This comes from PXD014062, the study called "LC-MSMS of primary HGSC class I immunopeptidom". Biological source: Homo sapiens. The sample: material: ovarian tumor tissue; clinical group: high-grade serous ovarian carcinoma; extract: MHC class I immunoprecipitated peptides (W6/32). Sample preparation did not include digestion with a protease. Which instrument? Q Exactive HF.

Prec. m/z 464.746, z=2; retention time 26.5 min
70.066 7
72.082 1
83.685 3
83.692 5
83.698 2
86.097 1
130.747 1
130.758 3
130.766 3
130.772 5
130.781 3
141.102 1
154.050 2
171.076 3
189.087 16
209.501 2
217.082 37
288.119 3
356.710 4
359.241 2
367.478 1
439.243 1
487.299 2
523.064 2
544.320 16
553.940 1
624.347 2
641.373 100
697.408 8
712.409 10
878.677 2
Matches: {"SEAPGQRAL": 0.99}
Mods: none
Calculated monoisotopic mass: 927.4774 Da
Share of listed intensity explained: 81%
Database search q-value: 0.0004
Species: Homo sapiens
Precursor neutral mass: 927.477 Da
Peak assignments:
- 70.066: P immonium
- 86.097: L/I immonium
- 189.087: a2
- 217.082: b2
- 288.119: b3
- 356.710: y7++
- 359.241: y3
- 439.243: int. PGQR
- 487.299: y4
- 544.320: y5
- 624.347: y6-NH3
- 641.373: y6
- 712.409: y7